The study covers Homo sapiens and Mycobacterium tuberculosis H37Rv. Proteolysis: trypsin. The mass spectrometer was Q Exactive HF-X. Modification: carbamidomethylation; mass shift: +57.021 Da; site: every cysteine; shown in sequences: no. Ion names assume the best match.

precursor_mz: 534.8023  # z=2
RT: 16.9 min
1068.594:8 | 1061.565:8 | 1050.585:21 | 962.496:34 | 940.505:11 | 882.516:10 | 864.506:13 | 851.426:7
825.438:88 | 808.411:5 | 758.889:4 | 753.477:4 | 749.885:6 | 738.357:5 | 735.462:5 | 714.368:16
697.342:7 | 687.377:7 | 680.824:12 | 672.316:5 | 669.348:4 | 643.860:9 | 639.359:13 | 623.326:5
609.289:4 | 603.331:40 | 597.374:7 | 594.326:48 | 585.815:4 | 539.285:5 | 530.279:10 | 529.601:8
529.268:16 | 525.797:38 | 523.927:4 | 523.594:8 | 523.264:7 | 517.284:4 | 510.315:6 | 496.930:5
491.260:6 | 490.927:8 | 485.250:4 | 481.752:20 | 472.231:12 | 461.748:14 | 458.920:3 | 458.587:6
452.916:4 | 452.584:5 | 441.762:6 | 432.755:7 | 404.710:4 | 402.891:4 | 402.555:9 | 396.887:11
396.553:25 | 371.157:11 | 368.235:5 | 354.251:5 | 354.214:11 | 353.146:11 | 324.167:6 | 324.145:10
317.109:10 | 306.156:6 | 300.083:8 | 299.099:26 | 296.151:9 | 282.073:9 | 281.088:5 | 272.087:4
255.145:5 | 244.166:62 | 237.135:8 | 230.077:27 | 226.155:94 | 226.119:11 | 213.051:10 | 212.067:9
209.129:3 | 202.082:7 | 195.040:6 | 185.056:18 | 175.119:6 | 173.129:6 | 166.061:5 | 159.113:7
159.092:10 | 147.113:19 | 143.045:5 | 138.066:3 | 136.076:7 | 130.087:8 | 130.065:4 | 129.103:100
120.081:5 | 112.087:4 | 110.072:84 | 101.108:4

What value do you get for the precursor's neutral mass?
By the relation M = (m/z − 1.00728) × 2, M is 1067.590 Da.

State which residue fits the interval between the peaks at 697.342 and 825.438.
Observed difference: 128.096. Matching residue: lysine (K). Residue mass: 128.095.

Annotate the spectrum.
147.113,y1 +K
244.166,y2 +P
597.374,y5 +PQK
753.477,y6 +R
882.516,y7 +E
441.762,y7²⁺
472.231,b3 +WER
697.342,b5 +PQ
825.438,b6 +K
461.748,b7²⁺ +P
129.103,y1-H2O
130.087,y1-NH3
226.155,y2-H2O
354.251,y3-H2O
864.506,y7-H2O
432.755,y7-H2O²⁺
808.411,b6-NH3
404.710,b6-NH3²⁺
669.348,a5
525.797,p-H2O²⁺
1068.594,p
354.214,internal-PQK
510.315,internal-RPQK
101.108,immonium K
112.087,immonium R-NH3
159.092,immonium W

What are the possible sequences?
WERPQKPK
Conf.: 99%

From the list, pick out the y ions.
y1, y2, y5, y6 and y7.